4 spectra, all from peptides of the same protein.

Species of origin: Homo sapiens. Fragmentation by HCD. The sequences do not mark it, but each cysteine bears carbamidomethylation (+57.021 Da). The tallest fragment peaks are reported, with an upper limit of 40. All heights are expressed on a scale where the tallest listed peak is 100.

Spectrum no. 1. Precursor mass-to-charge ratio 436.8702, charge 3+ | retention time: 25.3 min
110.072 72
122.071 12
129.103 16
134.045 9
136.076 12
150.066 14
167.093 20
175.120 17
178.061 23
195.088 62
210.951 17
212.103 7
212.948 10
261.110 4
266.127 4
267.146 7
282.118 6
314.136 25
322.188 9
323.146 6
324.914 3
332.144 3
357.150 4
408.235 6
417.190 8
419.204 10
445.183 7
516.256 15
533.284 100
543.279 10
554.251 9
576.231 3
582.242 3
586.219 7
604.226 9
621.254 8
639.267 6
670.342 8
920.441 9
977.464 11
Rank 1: GHHGSYHPNFR, almost certain
Fragment assignments:
533.28	y4
110.07	imm(H)
195.09	b2
314.14	b3-H2O
167.09	a2
175.12	y1
516.26	y4-NH3
136.08	imm(Y)
977.46	y8
419.20	y3-NH3
322.19	y2
920.44	y7
621.25	b6-H2O
670.34	y5
267.15	y4 2+
445.18	HGSY internal
212.10	PN internal
639.27	b6
282.12	HGS internal
332.14	b3

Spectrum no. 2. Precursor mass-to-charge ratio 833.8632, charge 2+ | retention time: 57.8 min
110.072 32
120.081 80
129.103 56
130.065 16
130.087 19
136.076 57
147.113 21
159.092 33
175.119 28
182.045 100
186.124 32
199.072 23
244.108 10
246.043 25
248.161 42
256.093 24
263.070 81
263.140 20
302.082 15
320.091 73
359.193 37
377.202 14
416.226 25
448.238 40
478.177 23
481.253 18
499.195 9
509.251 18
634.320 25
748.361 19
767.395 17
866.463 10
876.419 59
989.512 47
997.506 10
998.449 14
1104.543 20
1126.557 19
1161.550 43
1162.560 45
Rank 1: DM(ox)GWGDLGANWAETK, almost certain
Fragment assignments:
263.07	b2
320.09	b3
876.42	y8
129.10	y1-H2O
989.51	y9
1162.56	y11 13C
1161.55	y11
248.16	y2
448.24	y4
359.19	y3-H2O
159.09	imm(W)
634.32	y5
256.09	b3-CH4SO
199.07	b2-CH4SO
147.11	y1
1104.54	y10
748.36	y6
130.09	y1-NH3
302.08	b3-H2O
377.20	y3
244.11	GW internal
499.20	b5-CH4SO

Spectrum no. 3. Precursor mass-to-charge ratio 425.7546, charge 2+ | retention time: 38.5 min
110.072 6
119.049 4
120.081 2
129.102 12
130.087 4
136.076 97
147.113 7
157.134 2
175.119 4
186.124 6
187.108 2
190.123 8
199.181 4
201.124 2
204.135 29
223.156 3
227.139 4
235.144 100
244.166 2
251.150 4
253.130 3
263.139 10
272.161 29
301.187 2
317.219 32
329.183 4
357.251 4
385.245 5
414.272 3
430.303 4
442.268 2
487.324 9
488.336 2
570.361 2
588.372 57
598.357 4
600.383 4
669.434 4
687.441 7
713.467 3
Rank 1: YVTGIIGK, almost certain
Fragment assignments:
235.14	a2
136.08	imm(Y)
588.37	y6
317.22	y3
272.16	TGI internal
204.14	y2
129.10	y1-H2O
263.14	b2
487.32	y5
687.44	y7
147.11	y1
186.12	y2-H2O
385.25	TGII internal
130.09	y1-NH3
669.43	y7-H2O
430.30	y4
570.36	y6-H2O
187.11	y2-NH3
201.12	VT internal
244.17	y5 2+

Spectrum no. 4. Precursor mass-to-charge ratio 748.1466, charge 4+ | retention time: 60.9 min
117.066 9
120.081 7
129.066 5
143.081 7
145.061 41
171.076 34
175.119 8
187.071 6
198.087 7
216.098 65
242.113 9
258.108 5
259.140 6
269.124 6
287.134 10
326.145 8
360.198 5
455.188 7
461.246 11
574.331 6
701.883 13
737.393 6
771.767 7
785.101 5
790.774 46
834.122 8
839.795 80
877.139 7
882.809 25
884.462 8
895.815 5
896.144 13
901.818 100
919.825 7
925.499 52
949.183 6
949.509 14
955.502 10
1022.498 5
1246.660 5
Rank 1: SGAAGEFGALQTVRLERYKAFYITGGAR, almost certain
Fragment assignments:
901.82	y24 3+
839.80	y22 3+
216.10	b3
925.50	y25 3+
790.77	y21 3+
145.06	b2
882.81	y23 3+
701.88	y12 2+
461.25	y5
287.13	b4
955.50	y9
117.07	a2
884.46	y8
175.12	y1
326.15	b5-H2O
198.09	b3-H2O
455.19	b6-H2O
120.08	imm(F)
771.77	y20 3+
143.08	AA internal
269.12	b4-H2O
737.39	y7
949.18	y26 3+
574.33	y6
259.14	a4
187.07	GE internal
258.11	AGE internal
360.20	y4
1246.66	y11
129.07	GA internal

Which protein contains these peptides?
Arylsulfatase G (ARSG, Q96EG1).

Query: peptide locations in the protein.
DMGWGDLGANWAETK (45-59), YVTGIIGK (130-137), GHHGSYHPNFR (141-151), SGAAGEFGALQTVRLERYKAFYITGGAR (411-438).

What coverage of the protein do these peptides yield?
The coverage comes to 62 of 525 residues, or 12%.